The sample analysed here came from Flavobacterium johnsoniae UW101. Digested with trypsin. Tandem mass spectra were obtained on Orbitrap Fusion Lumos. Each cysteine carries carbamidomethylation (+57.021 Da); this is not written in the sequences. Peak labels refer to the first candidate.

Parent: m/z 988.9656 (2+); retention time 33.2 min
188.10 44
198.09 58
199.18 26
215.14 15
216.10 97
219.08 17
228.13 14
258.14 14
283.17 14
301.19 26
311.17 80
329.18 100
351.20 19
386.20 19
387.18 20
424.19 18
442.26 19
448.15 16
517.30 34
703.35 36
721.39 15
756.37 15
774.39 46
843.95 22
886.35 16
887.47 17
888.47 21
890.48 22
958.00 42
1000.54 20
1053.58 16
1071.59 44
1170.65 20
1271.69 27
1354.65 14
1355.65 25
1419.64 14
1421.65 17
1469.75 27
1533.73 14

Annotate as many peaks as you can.
774.39 (y8), 1071.59 (y11), 703.35 (y7), 1271.69 (y13), 1000.54 (y10), 1170.65 (y12), 351.20 (y3), 887.47 (y9), 219.08 (b2), 448.15 (b4), 1053.58 (y11-18), 756.37 (y8-18)

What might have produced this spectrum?
AM[Oxidation]NDEETVALIAGGHTFGK
Assignment confidence: 0.99

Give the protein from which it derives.
Catalase-peroxidase (katG, A5FD11), residues 274 to 292.

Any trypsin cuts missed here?
It has none.

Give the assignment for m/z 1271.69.
m/z 1271.69 represents y13, namely the last 13 residues (TVALIAGGHTFGK), charge 1+.